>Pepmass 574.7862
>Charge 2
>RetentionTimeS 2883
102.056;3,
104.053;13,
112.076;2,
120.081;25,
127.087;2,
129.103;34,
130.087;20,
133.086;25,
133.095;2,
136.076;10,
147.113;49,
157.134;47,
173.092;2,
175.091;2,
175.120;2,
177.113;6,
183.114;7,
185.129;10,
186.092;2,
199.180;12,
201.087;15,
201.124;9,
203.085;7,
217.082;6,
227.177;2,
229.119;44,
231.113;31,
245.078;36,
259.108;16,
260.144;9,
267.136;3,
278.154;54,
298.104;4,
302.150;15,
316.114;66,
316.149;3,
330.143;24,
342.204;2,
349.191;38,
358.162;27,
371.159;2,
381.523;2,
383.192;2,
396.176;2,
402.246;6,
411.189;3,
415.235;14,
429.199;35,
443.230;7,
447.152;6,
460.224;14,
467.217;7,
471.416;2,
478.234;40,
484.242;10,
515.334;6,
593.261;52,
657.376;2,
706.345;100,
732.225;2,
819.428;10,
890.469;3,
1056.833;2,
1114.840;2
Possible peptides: {"[Gln->pyro-Glu]-QFAILDEAMK": "99%"}
Mods: cyclisation to pyroglutamate on the N-terminus | Chemical formula: C52H81N11O16S | Calculated monoisotopic mass: 1147.5583 Da | Intensity explained: 89% | Neutral mass: 1147.558 Da | Residues whose order the peaks leave open: Q1-F2
What each peak is:
147.113: y1
278.154: y2
349.191: y3
478.234: y4
593.261: y5
706.345: y6
819.428: y7
890.469: y8
259.108: b2
330.143: b3
443.230: b4
129.103: y1-H2O
130.087: y1-NH3
260.144: y2-H2O
460.224: y4-H2O
231.113: a2
302.150: a3
415.235: a4
157.134: internal-AI-CO
173.092: internal-EA-CO
175.091: internal-AM-CO
185.129: internal-AI
199.180: internal-IL-CO
201.087: internal-EA
201.124: internal-LD-CO
203.085: internal-AM
217.082: internal-DE-CO
227.177: internal-IL
229.119: internal-LD
245.078: internal-DE
298.104: internal-DEA-H2O
316.114: internal-DEA
342.204: internal-ILD
358.162: internal-LDE
429.199: internal-LDEA
447.152: internal-DEAM
102.056: imm. E
104.053: imm. M
120.081: imm. F

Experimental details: The proteins were cleaved with trypsin. The mass spectrometer used was Q Exactive, with HCD as the fragmentation method.